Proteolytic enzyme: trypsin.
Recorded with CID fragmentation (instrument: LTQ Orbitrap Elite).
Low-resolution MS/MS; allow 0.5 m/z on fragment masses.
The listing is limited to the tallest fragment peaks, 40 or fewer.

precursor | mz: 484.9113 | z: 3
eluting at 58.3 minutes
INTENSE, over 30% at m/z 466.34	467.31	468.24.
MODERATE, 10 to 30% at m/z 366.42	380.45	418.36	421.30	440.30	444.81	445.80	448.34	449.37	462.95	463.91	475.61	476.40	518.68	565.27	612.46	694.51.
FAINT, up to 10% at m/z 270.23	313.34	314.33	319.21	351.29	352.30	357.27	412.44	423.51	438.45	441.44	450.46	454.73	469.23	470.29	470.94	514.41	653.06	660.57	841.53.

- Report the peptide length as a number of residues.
  Number of residues: 12.

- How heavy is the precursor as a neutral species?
  1451.712 Da. Working: subtract the proton mass 1.00728 from the m/z, then multiply by 3.

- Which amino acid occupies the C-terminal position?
  Lysine (K).

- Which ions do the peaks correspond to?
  {"319.21": "y3+ +DGK", "418.36": "y4+ +V", "565.27": "y5+ +F", "694.51": "y6+ +E", "841.53": "y7+ +M[Oxidation]", "421.30": "y7++", "470.94": "y8++ +V", "612.46": "b5+", "380.45": "b6++ +M[Oxidation]", "444.81": "b7++ +E", "412.44": "y7-H2O++", "518.68": "b8++ or y9-H2O++"}

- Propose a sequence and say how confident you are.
  #1 VHYIVM[Oxidation]EFVDGK (confidence 0.99)

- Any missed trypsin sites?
  No.